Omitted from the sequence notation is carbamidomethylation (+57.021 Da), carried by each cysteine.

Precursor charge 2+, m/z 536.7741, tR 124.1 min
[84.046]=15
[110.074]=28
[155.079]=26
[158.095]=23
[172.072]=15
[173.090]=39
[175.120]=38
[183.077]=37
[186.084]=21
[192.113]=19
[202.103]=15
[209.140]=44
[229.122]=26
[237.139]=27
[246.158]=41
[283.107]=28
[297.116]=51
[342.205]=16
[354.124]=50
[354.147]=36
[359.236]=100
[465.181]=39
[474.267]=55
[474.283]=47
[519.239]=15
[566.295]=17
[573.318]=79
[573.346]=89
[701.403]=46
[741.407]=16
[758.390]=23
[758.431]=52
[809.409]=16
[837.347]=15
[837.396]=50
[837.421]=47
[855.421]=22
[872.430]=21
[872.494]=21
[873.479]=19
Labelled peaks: 175.120 y(1), 246.158 y(2), 359.236 y(3), 474.267 y(4), 573.346 y(5), 701.403 y(6), 758.431 y(7), 872.430 y(8), 158.095 y(1)-NH3, 229.122 y(2)-NH3, 342.205 y(3)-NH3, 741.407 y(7)-NH3, 855.421 y(8)-NH3, 183.077 b(2)-H2O, 297.116 b(3)-H2O, 354.147 b(4)-H2O, 809.409 b(8)-H2O, 173.090 a(2), 172.072 internal-NG, 84.046 immonium E-H2O
Possible peptides:
* EANGQVDLAR	99%
Modified residues: none; Mass error: +2.6 ppm; Neutral mass: 1071.534 Da; Residues whose order the peaks leave open: E1-A2

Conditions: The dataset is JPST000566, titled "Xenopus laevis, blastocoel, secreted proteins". Origin (species): Xenopus laevis. Protein cleavage by trypsin.